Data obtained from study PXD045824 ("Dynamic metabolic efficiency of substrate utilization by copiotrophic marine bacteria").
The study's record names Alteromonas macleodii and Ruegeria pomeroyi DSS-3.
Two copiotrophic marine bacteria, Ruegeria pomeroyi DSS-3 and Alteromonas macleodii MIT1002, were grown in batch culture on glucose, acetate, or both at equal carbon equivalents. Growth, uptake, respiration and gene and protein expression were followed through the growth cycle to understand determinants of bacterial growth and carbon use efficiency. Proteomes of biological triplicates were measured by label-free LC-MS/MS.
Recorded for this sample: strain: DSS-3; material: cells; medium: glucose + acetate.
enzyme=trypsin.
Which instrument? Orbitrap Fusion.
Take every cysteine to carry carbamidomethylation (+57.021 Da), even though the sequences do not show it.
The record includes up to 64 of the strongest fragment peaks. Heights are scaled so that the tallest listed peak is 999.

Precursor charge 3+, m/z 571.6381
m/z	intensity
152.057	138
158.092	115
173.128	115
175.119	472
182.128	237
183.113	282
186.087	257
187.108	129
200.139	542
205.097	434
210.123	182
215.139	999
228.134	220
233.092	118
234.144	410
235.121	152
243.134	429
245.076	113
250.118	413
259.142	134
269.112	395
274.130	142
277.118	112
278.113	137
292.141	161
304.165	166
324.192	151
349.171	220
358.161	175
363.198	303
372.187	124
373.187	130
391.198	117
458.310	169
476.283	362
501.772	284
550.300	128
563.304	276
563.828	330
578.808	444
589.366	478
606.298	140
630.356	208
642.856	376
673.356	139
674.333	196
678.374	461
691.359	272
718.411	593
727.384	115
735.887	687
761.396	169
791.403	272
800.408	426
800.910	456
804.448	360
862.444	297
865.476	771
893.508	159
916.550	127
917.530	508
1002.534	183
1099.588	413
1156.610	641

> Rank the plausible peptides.
IEDAKGPHFEILSTR
Posterior probability: 99%

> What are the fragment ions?
175.119 y1, 363.198 y3, 476.283 y4, 589.366 y5, 718.411 y6, 865.476 y7, 1002.534 y8, 501.772 y8++, 1099.588 y9, 550.300 y9++, 1156.610 y10, 578.808 y10++, 642.856 y11++, 678.374 y12++, 735.887 y13++, 800.408 y14++, 243.134 b2, 358.161 b3, 158.092 y1-NH3, 259.142 y2-NH3, 791.403 y14-H2O++, 215.139 a2, 200.139 internal AK, 235.121 internal PH, 245.076 internal ED, 277.118 internal FE, 292.141 internal GPH, 372.187 internal DAKG, 800.910 y14++ 13C
Likely interfering peptide: NYTMGDVIAR, 2+, precursor 570.28. Ions: 278.113 b2, 458.310 y4, 630.356 y6, 761.396 y7, 862.444 y8